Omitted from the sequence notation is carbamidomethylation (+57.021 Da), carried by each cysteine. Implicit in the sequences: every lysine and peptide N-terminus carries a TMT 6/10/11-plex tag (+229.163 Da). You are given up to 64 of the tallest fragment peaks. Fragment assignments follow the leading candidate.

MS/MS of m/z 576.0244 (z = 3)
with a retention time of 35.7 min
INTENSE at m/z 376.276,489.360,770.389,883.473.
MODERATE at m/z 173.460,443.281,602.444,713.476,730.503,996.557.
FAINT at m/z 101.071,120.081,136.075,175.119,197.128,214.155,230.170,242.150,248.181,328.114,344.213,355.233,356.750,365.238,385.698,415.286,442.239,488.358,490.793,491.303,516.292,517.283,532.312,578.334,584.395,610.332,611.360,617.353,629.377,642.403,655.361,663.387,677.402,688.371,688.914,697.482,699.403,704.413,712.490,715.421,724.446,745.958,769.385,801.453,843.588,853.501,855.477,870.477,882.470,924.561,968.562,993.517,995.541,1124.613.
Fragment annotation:
376.276  y(1)
489.360  y(2)
602.444  y(3)
730.503  y(4)
843.588  y(5)
344.213  b(1)
443.281  b(2)
655.361  b(4)
770.389  b(5)
883.473  b(6)
996.557  b(7)
1124.613  b(8)
712.490  y(4)-H2O
713.476  y(4)-NH3
415.286  a(2)
855.477  a(6)
968.562  a(7)
197.128  internal-VP
214.155  internal-LQ-CO
242.150  internal-LQ
328.114  internal-PDD
355.233  internal-ILQ
101.071  imm Q
230.170  whole tag
Rank 1: NVPDDILQLLK
Confidence: confident, 99%
Modified residues: only the fixed ones | Monoisotopic mass: 1725.0442 Da | Precursor mass error: +4.1 ppm | Matched intensity: 77% | Backbone bonds with an ion: 9 of 10 | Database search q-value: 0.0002 | Precursor neutral mass: 1725.051 Da | Residues whose order the peaks leave open: P3-D4

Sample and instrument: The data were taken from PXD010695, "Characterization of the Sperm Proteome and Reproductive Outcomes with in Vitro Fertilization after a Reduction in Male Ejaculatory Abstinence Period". Sample organism: Homo sapiens. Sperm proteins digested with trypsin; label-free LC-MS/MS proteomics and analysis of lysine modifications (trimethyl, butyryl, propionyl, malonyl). Recorded for this sample: material: sperm from semen; clinical group: normal. Digest: trypsin. MS/MS on Orbitrap Fusion, fragmentation by HCD.